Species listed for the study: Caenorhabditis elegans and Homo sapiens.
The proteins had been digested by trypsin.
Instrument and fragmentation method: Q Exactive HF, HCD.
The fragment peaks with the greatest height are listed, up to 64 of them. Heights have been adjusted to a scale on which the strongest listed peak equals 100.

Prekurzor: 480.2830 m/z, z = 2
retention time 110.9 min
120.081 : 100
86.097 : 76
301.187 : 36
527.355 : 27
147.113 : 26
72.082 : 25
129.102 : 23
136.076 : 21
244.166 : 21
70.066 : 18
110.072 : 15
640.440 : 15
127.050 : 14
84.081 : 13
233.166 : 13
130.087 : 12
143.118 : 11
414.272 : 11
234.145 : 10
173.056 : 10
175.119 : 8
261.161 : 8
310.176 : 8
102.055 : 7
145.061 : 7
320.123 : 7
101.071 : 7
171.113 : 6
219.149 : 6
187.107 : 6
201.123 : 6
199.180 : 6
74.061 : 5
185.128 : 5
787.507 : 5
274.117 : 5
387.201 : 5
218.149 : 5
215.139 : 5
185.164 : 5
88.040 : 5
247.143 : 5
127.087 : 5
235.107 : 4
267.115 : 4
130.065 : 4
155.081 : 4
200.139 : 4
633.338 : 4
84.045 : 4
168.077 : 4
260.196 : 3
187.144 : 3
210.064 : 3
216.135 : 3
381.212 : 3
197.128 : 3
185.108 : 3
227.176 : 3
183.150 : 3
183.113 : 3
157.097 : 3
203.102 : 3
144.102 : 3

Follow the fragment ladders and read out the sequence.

Charge 2+ and m/z 480.2830 put the neutral mass of the precursor at 958.551 Da.

y ladder, starting at 19.018 for water plus a proton, read from the C-terminus:
y1 147.113: +128.095 = K
y2 244.166: +97.053 = P
y3 301.187: +57.021 = G
y4 414.272: +113.085 = L/I
y5 527.355: +113.083 = L/I
y6 640.440: +113.085 = L/I
y7 787.507: +147.067 = F
Subtract the last y ion from the whole peptide (MH+): 172.05 = tentatively D + G, order unknown

b ladder, starting at 1.007 for a proton, read from the N-terminus:
b2 173.056: +172.049 = tentatively D + G, order unknown
b3 320.123: +147.067 = F

Putting the steps together: [gap 172.049]FLLLGPK. This is not a full sequence. I and L are not distinguished.

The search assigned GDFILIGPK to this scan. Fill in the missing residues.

The gap of 172.049 is GD, calculated 172.048.
Total: 958.549 Da calculated, 958.551 Da from the precursor.

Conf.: 0.99
Fragment assignments: 70.066 imm P, 84.081 imm K-NH3, 86.097 imm L/I, 88.040 imm D, 120.081 imm F, 127.087 int(GP-CO), 129.102 y1-H2O, 130.087 y1-NH3, 143.118 int(IG-CO), 145.061 a2, 147.113 y1, 155.081 int(GP), 171.113 int(IG), 173.056 b2, 199.180 int(IL-CO), 227.176 int(IL), 233.166 int(FI-CO), 244.166 y2, 261.161 int(FI), 301.187 y3, 320.123 b3, 414.272 y4, 527.355 y5, 640.440 y6, 787.507 y7